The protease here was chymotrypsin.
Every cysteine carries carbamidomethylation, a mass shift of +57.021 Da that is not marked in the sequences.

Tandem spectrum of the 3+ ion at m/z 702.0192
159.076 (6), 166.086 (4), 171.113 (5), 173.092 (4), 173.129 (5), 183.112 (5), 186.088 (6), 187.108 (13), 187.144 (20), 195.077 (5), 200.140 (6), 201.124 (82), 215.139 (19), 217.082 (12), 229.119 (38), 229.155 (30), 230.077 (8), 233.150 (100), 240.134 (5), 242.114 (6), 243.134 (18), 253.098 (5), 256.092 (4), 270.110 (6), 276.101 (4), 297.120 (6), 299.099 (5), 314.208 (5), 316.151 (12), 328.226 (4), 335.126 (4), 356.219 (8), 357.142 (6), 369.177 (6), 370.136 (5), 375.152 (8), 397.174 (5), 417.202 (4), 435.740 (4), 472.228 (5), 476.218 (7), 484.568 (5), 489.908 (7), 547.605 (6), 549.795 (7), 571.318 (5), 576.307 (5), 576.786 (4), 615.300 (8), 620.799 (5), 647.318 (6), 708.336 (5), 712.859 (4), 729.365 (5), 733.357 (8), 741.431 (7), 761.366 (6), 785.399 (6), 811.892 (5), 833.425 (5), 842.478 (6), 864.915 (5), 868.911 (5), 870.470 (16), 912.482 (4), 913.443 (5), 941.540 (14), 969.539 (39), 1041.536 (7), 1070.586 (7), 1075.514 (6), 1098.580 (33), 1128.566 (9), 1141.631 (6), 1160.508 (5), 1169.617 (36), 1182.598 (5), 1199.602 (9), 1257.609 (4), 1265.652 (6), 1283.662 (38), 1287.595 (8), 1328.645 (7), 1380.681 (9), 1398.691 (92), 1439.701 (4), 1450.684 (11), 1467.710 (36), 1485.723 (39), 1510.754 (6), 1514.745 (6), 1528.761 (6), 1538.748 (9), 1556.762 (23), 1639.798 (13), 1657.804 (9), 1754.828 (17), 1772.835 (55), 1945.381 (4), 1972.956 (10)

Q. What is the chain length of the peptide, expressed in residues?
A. Peptide length = 19 residues.

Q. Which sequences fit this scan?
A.
#1 DLEKERVVEANDSATDVTL: 99%

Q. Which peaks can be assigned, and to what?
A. 159.076 = int SA, 173.092 = int AT, 186.088 = int AN, 201.124 = a2, 215.139 = y2-H2O, 217.082 = int TD, 229.119 = b2, 230.077 = int ND, 233.150 = y2, 243.134 = int LE, 314.208 = y3-H2O, 316.151 = int TDV, 375.152 = int DSAT, 417.202 = int TDVT, 435.740 = b7^2, 549.795 = b9^2, 576.307 = b10-H2O^2, 615.300 = b5, 842.478 = a7, 870.470 = b7, 941.540 = a8, 969.539 = b8, 1070.586 = a9, 1098.580 = b9, 1141.631 = a10, 1169.617 = b10, 1265.652 = b11-H2O, 1283.662 = b11, 1380.681 = b12-H2O, 1398.691 = b12, 1467.710 = b13-H2O, 1485.723 = b13, 1528.761 = a14, 1538.748 = b14-H2O, 1556.762 = b14, 1639.798 = b15-H2O, 1657.804 = b15, 1754.828 = b16-H2O, 1772.835 = b16, 1972.956 = b18

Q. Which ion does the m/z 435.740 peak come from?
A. That peak, m/z 435.740, is b7^2: the first 7 residues (DLEKERV), charge 2+.

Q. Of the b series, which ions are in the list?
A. b2, b5, b7, b8, b9, b10, b11, b12, b13, b14, b15, b16 and b18.

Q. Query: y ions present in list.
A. y2.